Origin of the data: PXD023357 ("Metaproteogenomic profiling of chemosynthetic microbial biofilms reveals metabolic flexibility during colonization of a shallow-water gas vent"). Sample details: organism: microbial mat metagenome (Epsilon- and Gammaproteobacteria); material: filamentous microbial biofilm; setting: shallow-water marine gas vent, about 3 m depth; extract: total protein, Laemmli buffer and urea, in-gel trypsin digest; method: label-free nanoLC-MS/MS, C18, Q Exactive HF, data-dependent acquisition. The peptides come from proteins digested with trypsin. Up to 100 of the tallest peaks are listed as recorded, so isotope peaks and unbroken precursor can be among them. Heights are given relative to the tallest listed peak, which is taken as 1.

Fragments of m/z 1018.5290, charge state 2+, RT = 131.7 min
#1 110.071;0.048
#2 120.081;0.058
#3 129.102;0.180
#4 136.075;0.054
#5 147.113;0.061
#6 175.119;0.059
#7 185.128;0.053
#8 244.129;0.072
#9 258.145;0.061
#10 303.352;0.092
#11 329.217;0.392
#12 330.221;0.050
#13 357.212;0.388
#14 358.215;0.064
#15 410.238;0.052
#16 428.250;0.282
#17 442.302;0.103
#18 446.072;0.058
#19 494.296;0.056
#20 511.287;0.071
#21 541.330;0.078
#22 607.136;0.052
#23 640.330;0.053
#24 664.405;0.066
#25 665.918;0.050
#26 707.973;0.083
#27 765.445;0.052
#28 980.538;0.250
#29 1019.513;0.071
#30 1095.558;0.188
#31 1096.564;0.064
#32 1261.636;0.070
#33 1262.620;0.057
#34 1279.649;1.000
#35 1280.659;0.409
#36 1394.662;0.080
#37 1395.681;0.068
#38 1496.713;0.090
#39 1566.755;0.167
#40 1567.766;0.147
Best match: LSGVIATDPSN[Deamidated]GGTTGIFSLK (confident)
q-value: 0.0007
Ion assignments: y13 (1279.649), y13 iso1 (1280.659), y3-H2O (329.217), b4 (357.212), y10 (980.538), y11 (1095.558), y1-H2O (129.102), y16 (1566.755), y16 iso1 (1567.766), y14 (1394.662), b6 (541.330), SGV internal (244.129), y13-H2O (1261.636), y6 (664.405), y11 iso1 (1096.564), b4 iso1 (358.215), y1 (147.113), b3 (258.145), imm F (120.081), y13-NH3 (1262.620), y4 (494.296), y13++ (640.330), IA internal (185.128), y7 (765.445), y3-H2O iso1 (330.221)